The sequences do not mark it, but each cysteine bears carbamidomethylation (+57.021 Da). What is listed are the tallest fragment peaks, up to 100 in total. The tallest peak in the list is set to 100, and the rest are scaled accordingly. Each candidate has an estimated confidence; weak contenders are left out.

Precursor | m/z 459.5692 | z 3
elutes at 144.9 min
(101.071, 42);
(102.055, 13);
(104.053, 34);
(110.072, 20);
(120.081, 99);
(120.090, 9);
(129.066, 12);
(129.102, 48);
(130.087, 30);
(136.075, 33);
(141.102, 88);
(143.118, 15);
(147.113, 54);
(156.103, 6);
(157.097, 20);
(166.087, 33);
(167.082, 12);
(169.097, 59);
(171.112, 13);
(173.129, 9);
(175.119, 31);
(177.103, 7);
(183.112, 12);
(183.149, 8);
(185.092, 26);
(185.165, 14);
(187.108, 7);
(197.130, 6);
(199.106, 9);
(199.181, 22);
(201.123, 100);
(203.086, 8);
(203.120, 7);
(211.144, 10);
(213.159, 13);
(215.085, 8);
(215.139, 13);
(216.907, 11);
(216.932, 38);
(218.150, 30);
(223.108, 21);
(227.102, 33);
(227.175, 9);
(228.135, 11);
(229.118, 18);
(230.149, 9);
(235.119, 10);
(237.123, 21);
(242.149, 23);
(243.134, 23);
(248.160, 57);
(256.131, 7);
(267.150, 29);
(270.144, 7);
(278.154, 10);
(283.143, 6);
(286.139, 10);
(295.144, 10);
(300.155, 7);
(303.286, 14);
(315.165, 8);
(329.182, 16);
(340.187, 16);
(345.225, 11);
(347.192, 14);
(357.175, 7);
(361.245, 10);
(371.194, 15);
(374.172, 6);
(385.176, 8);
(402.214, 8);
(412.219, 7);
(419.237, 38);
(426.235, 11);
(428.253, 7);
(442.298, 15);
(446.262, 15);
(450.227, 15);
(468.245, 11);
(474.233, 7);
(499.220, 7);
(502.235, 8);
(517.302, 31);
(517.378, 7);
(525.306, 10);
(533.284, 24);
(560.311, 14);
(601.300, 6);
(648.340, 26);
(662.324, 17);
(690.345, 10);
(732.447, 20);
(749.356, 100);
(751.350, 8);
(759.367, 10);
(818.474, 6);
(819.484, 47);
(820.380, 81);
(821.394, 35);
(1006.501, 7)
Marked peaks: y1 147.113, y2 218.150, y3 347.192, y4 446.262, y5 517.302, y6 648.340, y9 1006.501, b2 129.066, b3 242.149, b4 371.194, b5 502.235, b6 601.300, y1-H2O 129.102, y1-NH3 130.087, y2-NH3 201.123, y3-H2O 329.182, y4-H2O 428.253, y7-NH3 759.367, a2 101.071, int(AVE) 300.155, int(LEM) 374.172, immonium E 102.055, immonium M 104.053
Possible identities:
#1 GALEMVQMAVEAK (confidence 99%)
Molecular formula: C58H101N15O19S2 | Error: +1.3 ppm | Cleavages seen: 11 of 12 | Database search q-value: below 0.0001 | Neutral mass: 1375.686 Da

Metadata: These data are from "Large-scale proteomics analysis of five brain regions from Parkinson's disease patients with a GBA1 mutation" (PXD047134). Biological source: Homo sapiens. Conditions of this sample: material: brain tissue; clinical group: idiopathic Parkinson's disease. Proteins were cut into peptides with trypsin. Peptides were fragmented with HCD and the spectra were recorded on Q Exactive HF.